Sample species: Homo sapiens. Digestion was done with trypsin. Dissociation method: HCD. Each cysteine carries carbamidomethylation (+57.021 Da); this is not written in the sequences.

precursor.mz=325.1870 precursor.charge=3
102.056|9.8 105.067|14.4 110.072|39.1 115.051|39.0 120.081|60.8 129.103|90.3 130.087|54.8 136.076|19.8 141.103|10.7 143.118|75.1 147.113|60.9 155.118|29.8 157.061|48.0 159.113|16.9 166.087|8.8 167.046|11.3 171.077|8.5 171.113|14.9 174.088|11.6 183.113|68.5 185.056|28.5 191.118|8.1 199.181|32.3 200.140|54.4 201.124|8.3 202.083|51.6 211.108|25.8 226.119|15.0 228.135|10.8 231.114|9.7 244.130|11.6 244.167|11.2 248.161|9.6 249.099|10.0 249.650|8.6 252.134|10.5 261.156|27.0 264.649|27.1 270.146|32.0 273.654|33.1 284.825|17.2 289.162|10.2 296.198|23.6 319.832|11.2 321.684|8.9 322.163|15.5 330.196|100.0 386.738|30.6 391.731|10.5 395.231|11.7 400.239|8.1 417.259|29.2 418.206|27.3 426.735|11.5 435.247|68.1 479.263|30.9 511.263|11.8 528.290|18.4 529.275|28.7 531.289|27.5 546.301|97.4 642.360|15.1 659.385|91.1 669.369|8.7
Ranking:
- SNILERNK, probability 99%
Calculated monoisotopic mass: 972.5352 Da
Error: +4.0 ppm
Explained intensity: 52%
From protein: Macrophage-capping protein (CAPG, P40121)
Residues: 182-189
Taxon: Homo sapiens
Observed mass: 972.539 Da
Fragment annotation:
- y5++, 330.196
- y4, 546.301
- y5, 659.385
- y1-H2O, 129.103
- y7-NH3++, 435.247
- y1, 147.113
- y1-NH3, 130.087
- int. NI-CO, 200.140
- b2, 202.083
- y4++, 273.654
- y6++, 386.738
- y3, 417.259
- y4-NH3, 529.275
- b2-NH3, 185.056
- y4-H2O++, 264.649
- y2, 261.156
- y4-H2O, 528.290
- y5-NH3, 642.360
- a2, 174.088
- y2-NH3, 244.130
- int. NI, 228.135
- Imm-E, 102.056
- y5-NH3++, 321.684